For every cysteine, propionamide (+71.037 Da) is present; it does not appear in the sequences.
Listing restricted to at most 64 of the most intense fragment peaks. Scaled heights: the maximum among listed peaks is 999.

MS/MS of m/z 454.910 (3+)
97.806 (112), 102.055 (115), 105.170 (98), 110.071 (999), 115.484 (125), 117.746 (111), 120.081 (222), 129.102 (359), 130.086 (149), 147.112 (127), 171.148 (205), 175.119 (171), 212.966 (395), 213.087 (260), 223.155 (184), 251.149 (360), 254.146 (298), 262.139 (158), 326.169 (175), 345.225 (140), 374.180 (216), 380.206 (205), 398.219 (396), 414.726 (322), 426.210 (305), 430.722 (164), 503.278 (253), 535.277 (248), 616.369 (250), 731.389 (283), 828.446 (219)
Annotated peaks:
imm(H): 110.071
b3: 398.219
b2: 251.149
y1-H2O: 129.102
y7^2+: 414.726
y6: 731.389
int(PD): 213.087
y4: 503.278
y5: 616.369
b4: 535.277
imm(F): 120.081
y7: 828.446
b6^2+: 374.180
b3-H2O: 380.206
a2: 223.155
int(PDL): 326.169
b7^2+: 430.722
y2: 262.139
y1-NH3: 130.086
y1: 147.112
Best candidate: HLFHPDLLQDK [very high, 99%]
Modified residues: none
Intensity explained: 73%
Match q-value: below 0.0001
Order taken from the database: H1-L2, L8-Q9

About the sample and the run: The material is from Bos taurus. Sample conditions: strain: German Holstein; material: kidney cortex and medulla; medium: total mixed ration, 15% crude protein. Digestion enzyme: trypsin. These spectra were measured on Q Exactive HF.